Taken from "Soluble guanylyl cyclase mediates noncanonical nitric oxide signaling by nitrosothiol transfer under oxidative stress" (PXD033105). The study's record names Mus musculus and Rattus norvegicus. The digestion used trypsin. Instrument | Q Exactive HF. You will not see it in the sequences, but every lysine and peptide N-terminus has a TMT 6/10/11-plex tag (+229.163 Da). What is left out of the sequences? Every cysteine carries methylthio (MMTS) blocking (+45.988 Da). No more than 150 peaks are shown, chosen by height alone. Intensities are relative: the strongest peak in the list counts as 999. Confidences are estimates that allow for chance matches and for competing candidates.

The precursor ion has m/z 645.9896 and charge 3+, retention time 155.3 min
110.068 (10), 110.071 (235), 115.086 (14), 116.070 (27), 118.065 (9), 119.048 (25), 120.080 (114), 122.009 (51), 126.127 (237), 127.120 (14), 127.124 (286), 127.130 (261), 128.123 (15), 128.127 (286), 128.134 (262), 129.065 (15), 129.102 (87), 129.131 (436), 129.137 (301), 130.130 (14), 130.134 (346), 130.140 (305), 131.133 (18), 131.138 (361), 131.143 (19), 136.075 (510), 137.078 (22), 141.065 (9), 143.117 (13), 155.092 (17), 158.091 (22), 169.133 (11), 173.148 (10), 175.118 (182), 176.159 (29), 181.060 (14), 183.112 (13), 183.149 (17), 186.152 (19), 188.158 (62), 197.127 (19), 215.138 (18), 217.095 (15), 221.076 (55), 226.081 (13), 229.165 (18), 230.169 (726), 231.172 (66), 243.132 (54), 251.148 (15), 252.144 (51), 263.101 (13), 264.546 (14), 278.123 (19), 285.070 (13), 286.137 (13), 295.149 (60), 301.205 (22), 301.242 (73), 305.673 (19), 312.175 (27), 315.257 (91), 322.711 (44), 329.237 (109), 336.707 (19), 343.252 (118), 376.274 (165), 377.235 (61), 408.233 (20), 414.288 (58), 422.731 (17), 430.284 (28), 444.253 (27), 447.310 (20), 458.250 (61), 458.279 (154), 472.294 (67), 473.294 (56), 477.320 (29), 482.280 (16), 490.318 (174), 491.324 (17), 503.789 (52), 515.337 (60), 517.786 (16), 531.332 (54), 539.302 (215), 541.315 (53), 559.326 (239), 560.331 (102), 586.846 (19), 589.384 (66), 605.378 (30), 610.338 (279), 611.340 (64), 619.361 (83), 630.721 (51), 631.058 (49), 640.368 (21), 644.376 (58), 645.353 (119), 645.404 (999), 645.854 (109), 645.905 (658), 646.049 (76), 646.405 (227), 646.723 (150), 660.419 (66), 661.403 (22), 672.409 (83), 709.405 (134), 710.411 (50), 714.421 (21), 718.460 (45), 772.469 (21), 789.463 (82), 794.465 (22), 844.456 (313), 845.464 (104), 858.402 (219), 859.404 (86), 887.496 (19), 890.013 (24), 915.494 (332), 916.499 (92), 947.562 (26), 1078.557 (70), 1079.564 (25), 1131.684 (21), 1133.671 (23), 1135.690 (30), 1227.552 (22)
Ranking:
1. VETIGDAYCVAGGLHR	99%
Monoisotopic mass: 1934.9545 Da
Precursor error: -3.9 ppm
Explained intensity: 61%
Backbone bonds with an ion: 13 of 15
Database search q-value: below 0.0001
Observed mass: 1934.947 Da
Stretches of unproven order: G5-D6, G13-L14
Interpreted peaks: 110.071 [Imm-H]; 126.127 [tag reporter]; 127.120 [tag reporter]; 127.124 [tag reporter]; 127.130 [tag reporter]; 128.123 [tag reporter]; 128.127 [tag reporter]; 128.134 [tag reporter]; 129.065 [internal AG]; 129.131 [tag reporter]; 129.137 [tag reporter]; 130.130 [tag reporter]; 130.134 [tag reporter]; 130.140 [tag reporter]; 131.133 [tag reporter]; 131.138 [tag reporter]; 131.143 [tag reporter]; 136.075 [Imm-Y]; 137.078 [Imm-Y isotope]; 158.091 [y1-NH3]; 175.118 [y1]; 197.127 [internal TI-H2O]; 215.138 [internal TI]; 230.169 [cleaved tag]; 231.172 [cleaved tag isotope]; 251.148 [internal LH]; 286.137 [internal IGD]; 295.149 [y2-NH3]; 301.242 [a1]; 305.673 [y6^2]; 312.175 [y2]; 329.237 [b1]; 408.233 [y3-NH3]; 430.284 [a2]; 458.279 [b2]; 482.280 [y4]; 531.332 [a3]; 539.302 [y5]; 541.315 [b3-H2O]; 559.326 [b3]; 560.331 [b3 isotope]; 610.338 [y6]; 611.340 [y6 isotope]; 672.409 [b4]; 709.405 [y7]; 710.411 [y7 isotope]; 844.456 [b6]; 845.464 [b6 isotope]; 858.402 [y8]; 859.404 [y8 isotope]; 887.496 [a7]; 915.494 [b7]; 916.499 [b7 isotope]; 1078.557 [b8]; 1079.564 [b8 isotope]; 1227.552 [b9]